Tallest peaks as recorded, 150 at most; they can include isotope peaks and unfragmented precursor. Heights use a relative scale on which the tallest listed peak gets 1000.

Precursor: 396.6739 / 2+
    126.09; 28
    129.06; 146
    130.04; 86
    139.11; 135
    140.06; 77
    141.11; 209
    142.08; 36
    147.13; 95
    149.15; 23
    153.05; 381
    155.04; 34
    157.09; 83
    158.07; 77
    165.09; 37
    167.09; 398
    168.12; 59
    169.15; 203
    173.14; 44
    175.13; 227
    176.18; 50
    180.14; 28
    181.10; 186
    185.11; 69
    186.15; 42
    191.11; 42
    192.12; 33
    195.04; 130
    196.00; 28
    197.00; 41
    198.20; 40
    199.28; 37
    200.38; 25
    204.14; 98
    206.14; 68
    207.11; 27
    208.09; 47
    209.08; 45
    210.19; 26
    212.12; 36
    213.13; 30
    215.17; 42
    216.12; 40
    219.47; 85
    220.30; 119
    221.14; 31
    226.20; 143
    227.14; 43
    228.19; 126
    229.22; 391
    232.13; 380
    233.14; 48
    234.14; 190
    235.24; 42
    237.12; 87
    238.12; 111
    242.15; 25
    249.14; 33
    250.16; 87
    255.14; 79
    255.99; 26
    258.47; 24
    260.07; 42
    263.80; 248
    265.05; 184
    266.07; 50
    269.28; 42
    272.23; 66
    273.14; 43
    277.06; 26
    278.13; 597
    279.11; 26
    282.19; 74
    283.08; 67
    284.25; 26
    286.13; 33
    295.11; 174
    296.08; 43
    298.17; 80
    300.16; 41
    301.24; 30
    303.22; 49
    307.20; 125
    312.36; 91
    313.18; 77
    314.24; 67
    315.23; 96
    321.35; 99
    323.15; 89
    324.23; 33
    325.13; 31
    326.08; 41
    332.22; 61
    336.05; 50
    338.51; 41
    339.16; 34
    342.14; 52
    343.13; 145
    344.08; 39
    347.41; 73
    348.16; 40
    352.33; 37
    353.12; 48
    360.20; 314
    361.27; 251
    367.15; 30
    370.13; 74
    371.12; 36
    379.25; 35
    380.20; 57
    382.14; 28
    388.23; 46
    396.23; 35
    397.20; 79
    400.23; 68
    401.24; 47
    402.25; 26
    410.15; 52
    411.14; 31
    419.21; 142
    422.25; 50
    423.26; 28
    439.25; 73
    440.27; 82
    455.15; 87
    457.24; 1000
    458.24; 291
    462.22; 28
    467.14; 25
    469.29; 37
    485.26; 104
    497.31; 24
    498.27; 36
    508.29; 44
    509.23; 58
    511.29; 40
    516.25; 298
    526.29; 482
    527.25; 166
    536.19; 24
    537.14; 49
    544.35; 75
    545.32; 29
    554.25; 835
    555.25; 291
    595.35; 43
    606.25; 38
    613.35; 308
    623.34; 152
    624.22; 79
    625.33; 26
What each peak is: 175.13 = y1; 232.13 = y2; 360.20 = y3; 457.24 = y4; 229.22 = y4^2; 169.15 = b2; 336.05 = b3; 157.09 = y1-H2O; 343.13 = y3-NH3; 440.27 = y4-NH3; 526.29 = y5-H3PO4; 623.34 = y6-H3PO4; 238.12 = b3-H3PO4; 141.11 = a2; 458.24 = y4 iso1; 527.25 = y5-H3PO4 iso1
Putative IDs:
1. APS[+79.9663]PQGR - 0.90
Formula: C29H50N11O13P; Theoretical neutral mass: 791.3327 Da; Mass error: +0.7 ppm; Observed mass: 791.333 Da; Order not fixed by the main ion series: A1-P2

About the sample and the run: This one is from Mus musculus. Mass spectrometer used: Orbitrap Fusion Lumos. MS2 resolution: low (0.5 m/z tolerance).